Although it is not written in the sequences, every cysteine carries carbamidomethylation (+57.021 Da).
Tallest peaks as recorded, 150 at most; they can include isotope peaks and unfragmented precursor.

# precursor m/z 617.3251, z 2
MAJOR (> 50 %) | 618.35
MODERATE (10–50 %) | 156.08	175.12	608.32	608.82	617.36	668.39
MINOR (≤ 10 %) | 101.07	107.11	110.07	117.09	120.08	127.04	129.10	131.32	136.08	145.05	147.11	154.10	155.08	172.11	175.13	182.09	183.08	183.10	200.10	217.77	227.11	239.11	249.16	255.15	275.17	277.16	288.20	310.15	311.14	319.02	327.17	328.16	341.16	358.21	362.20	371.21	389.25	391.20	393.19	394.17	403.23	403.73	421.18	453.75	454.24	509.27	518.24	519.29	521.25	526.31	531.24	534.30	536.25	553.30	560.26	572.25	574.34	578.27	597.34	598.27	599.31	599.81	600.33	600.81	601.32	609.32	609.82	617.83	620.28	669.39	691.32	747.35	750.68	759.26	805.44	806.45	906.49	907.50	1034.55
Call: QAQTHAAHTLR
ID confidence: high
Modified residues: none | Molecular formula: C51H84N20O16 | Calculated monoisotopic mass: 1232.6374 Da | Intensity explained: 39% | Bond coverage: 10 of 10 | Neutral mass: 1232.636 Da
Fragment matches: y1 175.12, y2 288.20, y3 389.25, y4 526.31, y5 597.34, y6 668.39, y7 805.44, y7 2+ 403.23, y8 906.49, y8 2+ 453.75, y9 1034.55, y10 2+ 553.30, b2 200.10, b3 328.16, y9-NH3 2+ 509.27, b2-H2O 182.09, b2-NH3 183.08, b3-H2O 310.15, b3-NH3 311.14, b6-NH3 620.28, b7-NH3 691.32, a1 101.07, a2 172.11, precursor-H2O 2+ 608.32, precursor-NH3 2+ 608.82, int(TH) 239.11, H immonium 110.07, y7 2+ M+1 403.73, precursor-NH3 2+ M+1 609.32, precursor-NH3 2+ M+2 609.82, y6 M+1 669.39, y7 M+1 806.45

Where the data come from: Taxon: Chlamydomonas reinhardtii. The study asks how different transition zone proteins control the protein composition of cilia in Chlamydomonas reinhardtii. Cilia were isolated from wild type and three transition zone mutants (tctn1, cep290, nphp4) and profiled by label-free proteomics. Sample details: strain: 21gr (CC-1690, mt+); genotype: wild type; material: cilia. Digestion enzyme: trypsin. Data were collected with HCD fragmentation on Q Exactive HF.